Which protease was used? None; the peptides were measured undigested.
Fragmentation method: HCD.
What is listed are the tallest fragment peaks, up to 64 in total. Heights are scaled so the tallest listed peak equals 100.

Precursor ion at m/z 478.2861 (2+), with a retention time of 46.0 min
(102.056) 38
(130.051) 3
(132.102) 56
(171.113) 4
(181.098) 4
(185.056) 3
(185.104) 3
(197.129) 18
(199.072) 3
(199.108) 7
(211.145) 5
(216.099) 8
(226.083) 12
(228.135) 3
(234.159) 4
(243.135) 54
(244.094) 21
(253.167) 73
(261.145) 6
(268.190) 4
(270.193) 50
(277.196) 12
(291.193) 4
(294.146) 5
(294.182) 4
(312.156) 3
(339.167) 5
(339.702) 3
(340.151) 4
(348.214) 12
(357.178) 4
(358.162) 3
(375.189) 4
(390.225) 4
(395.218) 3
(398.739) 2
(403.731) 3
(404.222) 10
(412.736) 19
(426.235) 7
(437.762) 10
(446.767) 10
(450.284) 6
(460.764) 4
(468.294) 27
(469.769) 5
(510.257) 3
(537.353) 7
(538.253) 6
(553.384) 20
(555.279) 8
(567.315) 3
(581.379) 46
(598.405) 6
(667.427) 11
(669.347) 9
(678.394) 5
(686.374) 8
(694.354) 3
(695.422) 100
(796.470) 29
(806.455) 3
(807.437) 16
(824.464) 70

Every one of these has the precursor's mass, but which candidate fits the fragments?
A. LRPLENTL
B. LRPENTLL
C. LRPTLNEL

Pick C, LRPTLNEL.

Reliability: strong, 95%
Interpreted peaks: b6 695.422; b2-NH3 253.167; b7 824.464; y1 132.102; y2-H2O 243.135; b2 270.193; b5 581.379; imm(E) 102.056; a7 796.470; b4 468.294; int NE 244.094; a5 553.384; b7++ 412.736; b7-NH3 807.437; b6++ 348.214; int NE-H2O 226.083; a6 667.427; b7-NH3++ 404.222; y6-NH3 669.347; y6 686.374; int NE-CO 216.099; int PTLNE 555.279; int PTLN 426.235; int PT 199.108; y2 261.145; b4-H2O 450.284; precursor-NH3++ 469.769; b6-NH3 678.394; int PT-CO 171.113; y3-H2O 357.178; b5++ 291.193; int PT-H2O 181.098; y3 375.189; y3-NH3 358.162; b7-H2O++ 403.731; int LN 228.135; b7-H2O 806.455; b6-NH3++ 339.702